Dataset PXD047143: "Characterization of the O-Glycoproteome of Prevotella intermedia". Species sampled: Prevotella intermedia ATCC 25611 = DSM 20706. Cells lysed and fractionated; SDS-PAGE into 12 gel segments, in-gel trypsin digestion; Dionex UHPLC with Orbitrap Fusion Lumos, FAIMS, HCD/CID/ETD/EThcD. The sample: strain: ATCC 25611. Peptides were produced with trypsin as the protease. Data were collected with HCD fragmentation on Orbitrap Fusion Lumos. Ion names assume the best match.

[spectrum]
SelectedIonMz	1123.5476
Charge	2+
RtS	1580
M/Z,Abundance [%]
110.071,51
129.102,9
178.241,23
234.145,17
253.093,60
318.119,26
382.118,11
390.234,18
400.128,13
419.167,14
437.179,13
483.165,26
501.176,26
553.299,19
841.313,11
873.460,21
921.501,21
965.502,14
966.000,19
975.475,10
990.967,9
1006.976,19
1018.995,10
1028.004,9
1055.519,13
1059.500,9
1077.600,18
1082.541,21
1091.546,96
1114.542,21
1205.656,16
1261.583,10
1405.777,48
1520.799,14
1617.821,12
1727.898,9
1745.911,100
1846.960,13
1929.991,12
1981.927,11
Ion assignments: 110.07 -> immonium H; 129.10 -> y1-H2O; 234.15 -> y2; 253.09 -> b2; 382.12 -> b3-H2O; 390.23 -> y4; 400.13 -> b3; 437.18 -> b4-CH4SO; 483.17 -> b4-H2O; 501.18 -> b4; 553.30 -> y5; 841.31 -> b7; 873.46 -> y16(2+); 921.50 -> y9; 1006.98 -> b18(2+); 1077.60 -> y10; 1091.55 -> parent-CH4SO(2+); 1114.54 -> parent-H2O(2+); 1205.66 -> y11; 1261.58 -> b11-CH4SO; 1405.78 -> y13; 1520.80 -> y14; 1727.90 -> y16-H2O; 1745.91 -> y16; 1846.96 -> y17; 1929.99 -> y18-CH4SO
Best match: HDM[Oxidation]TPQDTVQRPGTIYGVSK
Estimated probability: 99%
Elemental formula: C95H152N28O33S
Monoisotopic mass: 2245.0797 Da
Precursor error: +0.4 ppm
Matched intensity: 78%
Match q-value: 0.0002
Precursor neutral mass: 2245.081 Da
Peptide ends: one end was not made by the enzyme
Order not fixed by the main ion series: H1-D2, P5-Q6, T8-V9, P12-I15, G17-V18, S19-K20